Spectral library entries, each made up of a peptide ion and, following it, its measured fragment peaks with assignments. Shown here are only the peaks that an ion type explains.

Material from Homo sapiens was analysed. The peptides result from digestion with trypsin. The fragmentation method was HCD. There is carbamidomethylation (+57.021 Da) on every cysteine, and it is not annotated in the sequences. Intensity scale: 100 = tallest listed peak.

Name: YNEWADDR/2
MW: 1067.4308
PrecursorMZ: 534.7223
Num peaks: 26
84.045 2 imm E-H2O
102.055 7 imm E
112.087 2 imm R-NH3
136.075 100 imm Y
159.091 10 imm W
175.118 19 y1
187.071 2 int(AD)
216.098 3 int(NE-CO)
226.081 3 int(NE-H2O)
244.092 5 int(NE)
250.118 6 a2
261.086 17 b2-NH3
273.119 3 y2-NH3
278.113 33 b2
290.145 43 y2
390.126 8 b3-NH3
405.171 11 y3
407.155 10 b3
459.183 1 y4-NH3
476.209 40 y4
645.257 2 y5-NH3
662.287 33 y5
773.314 4 y6-H2O
791.330 25 y6
888.339 2 y7-NH3
905.370 9 y7
Estimated confidence: 0.99

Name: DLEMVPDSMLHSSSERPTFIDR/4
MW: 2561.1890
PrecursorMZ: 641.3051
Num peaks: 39
185.092 12 int(PD-CO)
201.123 89 a2
203.120 12 int(MV-CO)
213.087 10 int(PD)
229.118 39 b2
231.116 2 int(MV)
233.095 12 int(EM-CO)
243.079 2 int(EM-H2O)
243.133 4 int(LE)
261.090 19 int(EM)
282.106 4 int(PDS-H2O)
300.118 13 int(PDS)
330.167 2 a3
358.160 37 b3
431.157 5 int(PDSM)
477.900 2 y12 3+
489.199 8 b4
517.268 2 y8 2+
544.243 2 int(PDSML)
588.286 12 y15 3+
604.303 5 y10 2+
626.628 7 y16 3+
638.811 2 y11-H2O 2+
647.821 22 y11 2+
658.981 100 y17 3+
692.008 11 y18 3+
707.344 2 y12-H2O 2+
707.842 6 y12-NH3 2+
716.351 40 y12 2+
748.397 8 y6
772.894 18 y13 2+
773.394 20 y13 2+ 13C
838.413 12 y14 2+
881.929 28 y15 2+
939.443 16 y16 2+
978.964 2 y17-H2O 2+
979.448 4 y17-NH3 2+
987.967 52 y17 2+
1037.504 4 y18 2+
Estimated confidence: 0.99

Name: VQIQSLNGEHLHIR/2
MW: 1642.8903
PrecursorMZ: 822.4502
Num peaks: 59
110.072 2 imm H
158.093 2 y1-NH3
175.119 28 y1
198.087 4 int(QS-H2O)
211.107 24 b2-NH3
214.155 2 int(QI-CO)
216.097 2 int(QS)
228.134 100 b2
242.149 15 int(QI)
251.150 5 int(HL)
288.202 20 y2
297.155 2 int(SLN-H2O)
311.171 10 int(IQS-H2O)
315.166 2 int(SLN)
329.180 8 int(IQS)
341.218 17 b3
370.206 6 int(QIQ)
408.237 2 y3-NH3
425.261 44 y3
488.259 4 y8 2+
538.348 28 y4
539.281 2 b5-NH3
544.800 2 y9 2+
556.309 4 b5
579.313 2 y10-H2O 2+
588.316 7 y10 2+
643.343 10 y11-H2O 2+
643.833 16 y11-NH3 2+
652.350 6 y11 2+
658.379 2 y5-NH3
675.404 46 y5
699.880 2 y12-H2O 2+
700.378 10 y12-NH3 2+
708.886 34 y12 2+
763.912 4 y13-H2O 2+
764.405 10 y13-NH3 2+
772.914 2 y13 2+
804.442 8 y6
813.446 6 prec-H2O 2+
813.941 12 prec-NH3 2+
861.467 35 y7
957.495 2 y8-H2O
958.483 13 y8-NH3
975.509 61 y8
1071.566 4 y9-NH3
1088.594 32 y9
1106.566 9 b10
1157.617 4 y10-H2O
1158.600 13 y10-NH3
1175.627 69 y10
1191.653 2 a11
1202.619 2 b11-NH3
1219.642 4 b11
1286.659 14 y11-NH3
1303.687 31 y11
1356.695 6 b12
1399.749 5 y12-NH3
1416.773 34 y12
1469.797 2 b13
Estimated confidence: 0.99

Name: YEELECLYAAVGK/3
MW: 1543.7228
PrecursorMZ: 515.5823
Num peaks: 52
129.102 21 y1-H2O
130.086 7 y1-NH3
133.043 28 imm C(cam)
136.075 100 imm Y
143.081 2 int(AA)
143.117 8 int(AV-CO)
147.112 17 y1
171.113 3 int(AV)
186.123 10 y2-H2O
187.107 5 y2-NH3
204.134 56 y2
207.113 12 int(YA-CO)
215.139 9 int(EL-CO)
225.123 5 int(EL-H2O)
235.107 17 int(YA)
241.081 5 int(EE-H2O)
242.150 2 int(AAV)
243.133 12 int(EL)
246.127 8 int(CL-CO)
249.159 7 int(LY-CO)
259.091 12 int(EE)
265.117 19 a2
274.122 2 int(CL)
277.154 3 int(LY)
290.080 7 int(EC)
293.112 31 b2
299.171 2 int(AAVG)
303.202 36 y3
304.673 5 y6 2+
306.144 26 int(YAA)
348.190 5 int(LYA)
354.165 11 int(EEL-H2O)
357.210 3 y4-NH3
372.174 11 int(EEL)
374.239 39 y4
403.163 9 int(LEC)
404.146 2 b3-H2O
405.213 5 int(YAAV)
419.228 2 int(LYAA)
422.154 36 b3
445.276 61 y5
501.218 2 int(EELE)
507.247 5 a4
535.240 20 b4
608.339 92 y6
664.280 14 b5
721.423 20 y7
796.314 2 a6
806.304 3 b6-H2O
824.312 12 b6
881.452 4 y8
937.390 2 b7
Estimated confidence: 0.99